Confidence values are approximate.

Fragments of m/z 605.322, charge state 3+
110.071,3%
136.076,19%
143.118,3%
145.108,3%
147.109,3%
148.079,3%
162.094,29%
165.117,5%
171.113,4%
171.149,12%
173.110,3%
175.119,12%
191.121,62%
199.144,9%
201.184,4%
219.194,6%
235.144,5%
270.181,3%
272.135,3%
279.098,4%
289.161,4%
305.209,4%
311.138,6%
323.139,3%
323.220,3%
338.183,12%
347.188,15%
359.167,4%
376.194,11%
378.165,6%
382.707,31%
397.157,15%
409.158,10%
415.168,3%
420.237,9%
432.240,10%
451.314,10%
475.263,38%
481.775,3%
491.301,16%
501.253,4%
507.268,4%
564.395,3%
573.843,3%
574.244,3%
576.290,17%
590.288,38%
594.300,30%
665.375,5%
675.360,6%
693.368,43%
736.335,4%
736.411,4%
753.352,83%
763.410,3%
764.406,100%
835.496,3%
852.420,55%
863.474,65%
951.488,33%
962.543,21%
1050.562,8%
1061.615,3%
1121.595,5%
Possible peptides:
1) [iTRAQ8plex]-DSSVAVVVYDVSNR, secure, 99%
Theoretical neutral mass: 1812.9524 Da | Matched intensity: 70% | Bond coverage: 13 of 13 | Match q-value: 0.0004 | Protein: Uncharacterized protein (PTTT1_LOCUS41181, A0A8J9SFN4) | Protein's organism: Phaeodactylum tricornutum | Neutral mass: 1812.944 Da | Residues the ladder does not order: none
Fragment matches:
- 136.076: Y immonium
- 143.118: internal VA-CO
- 171.113: internal VA
- 171.149: internal VV-CO
- 175.119: y1
- 199.144: internal VV
- 270.181: internal VAV
- 272.135: y2-NH3
- 279.098: internal YD
- 289.161: y2
- 359.167: y3-NH3
- 376.194: y3
- 378.165: internal VYD
- 420.237: b1
- 475.263: y4
- 507.268: b2
- 576.290: b3-H2O
- 590.288: y5
- 594.300: b3
- 665.375: a4
- 675.360: b4-H2O
- 693.368: b4
- 736.335: y6-NH3
- 736.411: a5
- 753.352: y6
- 764.406: b5
- 852.420: y7
- 863.474: b6
- 951.488: y8
- 962.543: b7
- 1050.562: y9
- 1061.615: b8
- 1121.595: y10

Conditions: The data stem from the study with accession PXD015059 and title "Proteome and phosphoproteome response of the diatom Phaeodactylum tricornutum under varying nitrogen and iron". The origin of the sample is Phaeodactylum tricornutum. Conditions of this sample: material: cells. The enzyme used for digestion was trypsin. Instrument: LTQ Orbitrap Velos.